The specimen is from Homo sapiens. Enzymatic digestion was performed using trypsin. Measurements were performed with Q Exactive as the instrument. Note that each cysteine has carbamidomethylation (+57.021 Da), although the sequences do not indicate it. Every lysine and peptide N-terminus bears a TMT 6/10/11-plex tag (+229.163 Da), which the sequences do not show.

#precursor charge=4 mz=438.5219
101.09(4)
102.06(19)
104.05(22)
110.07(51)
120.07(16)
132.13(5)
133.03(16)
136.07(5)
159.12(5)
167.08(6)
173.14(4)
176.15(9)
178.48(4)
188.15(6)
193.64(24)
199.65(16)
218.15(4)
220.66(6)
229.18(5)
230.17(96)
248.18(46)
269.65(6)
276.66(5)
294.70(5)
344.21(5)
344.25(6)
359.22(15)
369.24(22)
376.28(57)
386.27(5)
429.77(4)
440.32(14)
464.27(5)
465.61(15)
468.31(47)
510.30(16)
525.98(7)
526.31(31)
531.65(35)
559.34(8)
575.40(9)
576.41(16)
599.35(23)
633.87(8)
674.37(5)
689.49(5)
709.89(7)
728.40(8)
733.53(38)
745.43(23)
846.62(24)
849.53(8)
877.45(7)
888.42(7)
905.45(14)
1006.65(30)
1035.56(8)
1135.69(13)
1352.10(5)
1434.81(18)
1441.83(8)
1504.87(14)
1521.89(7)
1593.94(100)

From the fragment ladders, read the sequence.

Precursor m/z 438.5219, charge 4+, neutral mass 1750.058 Da.

y fragments, read from the C-terminus, starting with one water and one proton (19.018):
y1 376.28: +357.26 = K(+229.16)
y2 733.53: +357.25 = K(+229.16)
y3 846.62: +113.09 = L/I
y4 1006.65: +160.03 = C(+57.02)
y5 1135.69: +129.04 = E
Between the last y ion and the whole peptide (MH+): 615.38 = an unresolved gap

Stepping through the b ions from the N-terminus, beginning from a proton (1.007):
b? 745.43: +744.42 = an unresolved gap
b? 905.45: +160.02 = C(+57.02)
The gap from the last b ion to the whole peptide (MH+, less water) is 827.61, which corresponds to an unresolved gap

Partial sequence: <gap 615.38>ECLKK. Mass does not tell L from I, so L stands for either.

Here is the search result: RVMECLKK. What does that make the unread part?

615.38 Da is (+229.16)-RVM, whose residues add up to 615.373.
Total: 1750.057 Da calculated, 1750.058 Da from the precursor.

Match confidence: high, 99%
Fragment matches: cleaved tag = 230.17, y1 = 376.28, b2-NH3 = 468.31, y2 = 733.53, y4 = 1006.65, b1 2+ = 193.64, y3 = 846.62, b4 = 745.43, b3-NH3 = 599.35, imm(M) = 104.05, imm(E) = 102.06, b5 = 905.45, y5 = 1135.69, y6 2+ = 633.87, b4-NH3 = 728.40, y5-H2O 2+ = 559.34, a5 = 877.45